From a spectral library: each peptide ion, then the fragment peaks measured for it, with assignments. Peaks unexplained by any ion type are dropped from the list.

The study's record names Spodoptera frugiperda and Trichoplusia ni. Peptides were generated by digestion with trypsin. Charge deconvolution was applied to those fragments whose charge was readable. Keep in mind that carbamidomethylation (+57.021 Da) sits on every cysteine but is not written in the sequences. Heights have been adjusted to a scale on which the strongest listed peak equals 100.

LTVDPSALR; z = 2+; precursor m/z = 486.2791
157.097 <5> (int PS-CO)
158.092 <3> (y1-NH3+)
173.129 <9> (int TV-CO)
175.119 <13> (y1+)
183.113 <6> (int TV-H2O)
185.092 <5> (int PS)
187.144 <21> (a2+)
197.128 <10> (b2-H2O+)
201.123 <4> (int TV)
215.139 <13> (b2+)
271.176 <3> (y2-NH3+)
288.203 <8> (y2+)
296.197 <3> (b3-H2O+)
316.150 <3> (int TVD)
369.212 <2> (int PSAL)
446.272 <4> (y4+)
525.315 <2> (y5-H2O+)
526.299 <4> (y5-NH3+)
543.325 <100> (y5+)
658.352 <11> (y6+)
757.420 <10> (y7+)
858.472 <7> (y8+)
Probability: 0.99

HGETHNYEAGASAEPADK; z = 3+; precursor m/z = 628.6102
110.072 <55> (immonium H)
129.102 <49> (y1-H2O+)
130.086 <9> (y1-NH3+)
136.076 <17> (immonium Y)
147.113 <14> (y1+)
159.077 <5> (int AS)
169.097 <5> (int PA)
195.088 <7> (b2+)
203.103 <12> (int ET-CO)
231.098 <12> (int ET)
262.140 <17> (y2+)
284.124 <17> (int PAD)
333.177 <6> (y3+)
407.167 <5> (b4-H2O+)
412.220 <6> (y4-H2O+)
425.178 <6> (b4+)
430.230 <68> (y4+)
534.242 <29> (a5+)
541.263 <6> (y5-H2O+)
544.225 <6> (b5-H2O+)
562.237 <43> (b5+)
630.310 <5> (y6+)
648.285 <5> (a6+)
676.280 <100> (b6+)
717.341 <11> (y7+)
811.348 <25> (a7+)
839.344 <26> (b7+)
845.402 <13> (y9+)
916.436 <12> (y10+)
940.393 <8> (a8+)
951.362 <7> (b8-NH3+)
968.386 <27> (b8+)
1039.423 <12> (b9+)
1045.477 <5> (y11+)
1096.445 <17> (b10+)
1167.481 <5> (b11+)
1236.498 <10> (b12-H2O+)
Probability: 0.99

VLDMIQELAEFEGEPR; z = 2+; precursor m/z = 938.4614
120.081 <10> (immonium F)
175.119 <10> (y1+)
185.165 <30> (a2+)
201.123 <31> (int LD-CO)
213.160 <26> (b2+)
229.118 <17> (int LD)
242.150 <11> (int IQ)
247.074 <9> (int DM)
255.146 <10> (y2-NH3+)
272.172 <51> (y2+)
328.186 <100> (b3+)
360.158 <16> (int LDM)
371.190 <11> (int IQE)
458.231 <28> (y4+)
473.242 <5> (int LDMI)
587.279 <7> (y5+)
734.347 <20> (y6+)
863.387 <14> (y7+)
934.425 <34> (y8+)
1047.511 <28> (y9+)
1158.549 <5> (y10-H2O+)
1176.553 <24> (y10+)
1286.610 <5> (y11-H2O+)
1287.594 <11> (y11-NH3+)
1304.614 <39> (y11+)
1417.702 <9> (y12+)
1418.686 <6> (b12+)
Probability: 0.99

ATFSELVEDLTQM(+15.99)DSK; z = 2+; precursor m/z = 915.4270
120.081 <100> (immonium F)
129.102 <9> (y1-H2O+)
145.097 <9> (a2+)
147.113 <9> (y1+)
155.081 <7> (b2-H2O+)
173.092 <16> (b2+)
199.072 <7> (int SE-H2O)
207.113 <9> (int FS-CO)
217.082 <17> (int SE)
217.099 <9> (int FS-H2O)
221.128 <7> (int TF-CO)
229.118 <8> (int VE)
230.113 <8> (int TQ)
234.145 <22> (y2+)
235.108 <15> (int FS)
243.134 <6> (int EL)
249.123 <6> (int TF)
302.150 <29> (b3-H2O+)
312.157 <10> (int SEL-H2O)
330.166 <26> (int SEL)
346.140 <20> (int FSE-H2O)
349.173 <12> (y3+)
364.150 <14> (int FSE)
389.182 <13> (b4-H2O+)
407.193 <7> (b4+)
432.211 <18> (y4-CH4SO+)
477.234 <8> (int FSEL)
496.208 <26> (y4+)
518.226 <17> (b5-H2O+)
536.237 <12> (b5+)
560.271 <18> (y5-CH4SO+)
606.257 <6> (y5-H2O+)
607.242 <10> (y5-NH3+)
624.264 <13> (y5+)
631.310 <15> (b6-H2O+)
649.319 <9> (b6+)
661.315 <21> (y6-CH4SO+)
725.313 <25> (y6+)
774.400 <14> (y7-CH4SO+)
838.397 <18> (y7+)
889.425 <19> (y8-CH4SO+)
953.423 <20> (y8+)
1018.469 <37> (y9-CH4SO+)
1064.453 <10> (y9-H2O+)
1082.468 <34> (y9+)
1117.538 <29> (y10-CH4SO+)
1181.536 <30> (y10+)
1230.623 <16> (y11-CH4SO+)
1294.624 <13> (y11+)
Probability: 0.99

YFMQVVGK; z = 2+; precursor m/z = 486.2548
120.081 <51> (immonium F)
129.102 <19> (y1-H2O+)
130.086 <9> (y1-NH3+)
136.076 <100> (immonium Y)
147.113 <13> (y1+)
186.123 <8> (y2-H2O+)
187.108 <2> (y2-NH3+)
200.139 <2> (int QV-CO)
204.134 <25> (y2+)
228.134 <4> (int QV)
260.106 <20> (int MQ)
283.143 <40> (a2+)
303.202 <17> (y3+)
311.138 <7> (b2+)
327.203 <2> (int QVV)
359.174 <17> (int MQV)
402.271 <7> (y4+)
407.174 <8> (int FMQ)
506.242 <3> (int FMQV)
513.302 <4> (y5-NH3+)
530.331 <3> (y5+)
661.369 <12> (y6+)
808.440 <4> (y7+)
971.494 <9> (precursor+)
Probability: 0.99